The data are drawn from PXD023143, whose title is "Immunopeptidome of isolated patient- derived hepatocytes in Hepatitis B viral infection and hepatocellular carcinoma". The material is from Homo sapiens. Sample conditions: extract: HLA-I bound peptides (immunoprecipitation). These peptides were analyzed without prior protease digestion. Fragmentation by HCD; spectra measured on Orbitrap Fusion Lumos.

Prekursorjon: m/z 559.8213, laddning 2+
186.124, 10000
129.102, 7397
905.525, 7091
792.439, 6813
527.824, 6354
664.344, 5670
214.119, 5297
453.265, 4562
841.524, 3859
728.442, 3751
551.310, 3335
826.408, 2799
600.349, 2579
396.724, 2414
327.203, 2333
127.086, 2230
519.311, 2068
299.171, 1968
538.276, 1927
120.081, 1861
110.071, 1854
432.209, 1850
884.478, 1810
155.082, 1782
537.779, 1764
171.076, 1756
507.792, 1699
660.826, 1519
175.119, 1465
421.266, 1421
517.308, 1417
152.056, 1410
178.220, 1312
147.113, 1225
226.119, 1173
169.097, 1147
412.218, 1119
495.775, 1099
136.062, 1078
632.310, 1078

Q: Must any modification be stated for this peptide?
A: Yes, it carries oxidation on M5.

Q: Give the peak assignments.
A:
- 175.119: y1+ +R
- 517.308: y4+ +IQT
- 664.344: y5+ +M(ox)
- 792.439: y6+ +K
- 396.724: y6++
- 905.525: y7+ +I
- 453.265: y7++
- 214.119: b2+ +NV
- 327.203: b3+ +I
- 600.349: y5-CH4SO+
- 728.442: y6-CH4SO+
- 841.524: y7-CH4SO+
- 421.266: y7-CH4SO++
- 186.124: a2+
- 527.824: precursor-CH4SO++
- 551.310: precursor-NH3++

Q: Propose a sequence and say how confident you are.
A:
* NVIKM(ox)IQTR (confidence 0.99)

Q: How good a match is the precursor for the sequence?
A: The expected m/z is 559.8212, making the error +0.3 ppm.